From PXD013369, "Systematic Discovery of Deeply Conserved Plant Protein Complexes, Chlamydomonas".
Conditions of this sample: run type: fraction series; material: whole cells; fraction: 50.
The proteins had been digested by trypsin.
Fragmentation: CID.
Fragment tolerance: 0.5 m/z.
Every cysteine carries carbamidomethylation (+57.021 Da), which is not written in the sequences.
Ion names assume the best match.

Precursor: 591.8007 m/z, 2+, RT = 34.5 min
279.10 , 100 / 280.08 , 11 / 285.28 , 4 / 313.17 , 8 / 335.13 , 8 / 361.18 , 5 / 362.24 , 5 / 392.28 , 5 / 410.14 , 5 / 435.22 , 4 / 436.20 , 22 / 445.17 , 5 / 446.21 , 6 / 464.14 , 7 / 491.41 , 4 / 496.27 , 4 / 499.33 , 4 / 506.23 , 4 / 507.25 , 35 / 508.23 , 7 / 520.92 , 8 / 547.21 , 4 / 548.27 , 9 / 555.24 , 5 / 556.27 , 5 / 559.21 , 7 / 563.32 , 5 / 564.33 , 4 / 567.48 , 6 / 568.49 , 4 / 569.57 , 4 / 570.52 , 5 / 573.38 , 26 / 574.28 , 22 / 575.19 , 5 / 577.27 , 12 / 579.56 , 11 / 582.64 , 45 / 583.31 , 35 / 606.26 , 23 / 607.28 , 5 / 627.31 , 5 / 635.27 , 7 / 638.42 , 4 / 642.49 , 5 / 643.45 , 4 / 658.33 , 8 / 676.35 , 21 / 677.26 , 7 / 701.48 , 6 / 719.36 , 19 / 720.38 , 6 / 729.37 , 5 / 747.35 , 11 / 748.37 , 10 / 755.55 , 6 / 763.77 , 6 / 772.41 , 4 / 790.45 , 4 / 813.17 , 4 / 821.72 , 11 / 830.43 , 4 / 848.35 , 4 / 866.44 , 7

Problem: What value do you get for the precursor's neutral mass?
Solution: Neutral mass = 2 × (m/z − 1.00728) = 1181.587 Da.

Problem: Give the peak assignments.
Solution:
335.13,y(2) +CR
436.20,y(3) +T
507.25,y(4) +A
606.26,y(5) +V
719.36,y(6) +L
866.44,y(7) +F
464.14,b(5)
577.27,b(6) +L
676.35,b(7) +V
747.35,b(8) +A
446.21,b(5)-H2O
559.21,b(6)-H2O
658.33,b(7)-H2O
729.37,b(8)-H2O
830.43,b(9)-H2O
582.64,p-H2O 2+
508.23,y(4) isotope
607.28,y(5) isotope
677.26,b(7) isotope
720.38,y(6) isotope

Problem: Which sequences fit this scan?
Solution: AASSFLVATCR
How sure: secure

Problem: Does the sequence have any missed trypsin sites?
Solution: Zero.

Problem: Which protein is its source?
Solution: Uncharacterized protein (CHLRE_07g324000v5, A0A2K3DJ82), residues 770 to 780.

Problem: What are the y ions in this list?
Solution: y2, y3, y4, y5, y6 and y7.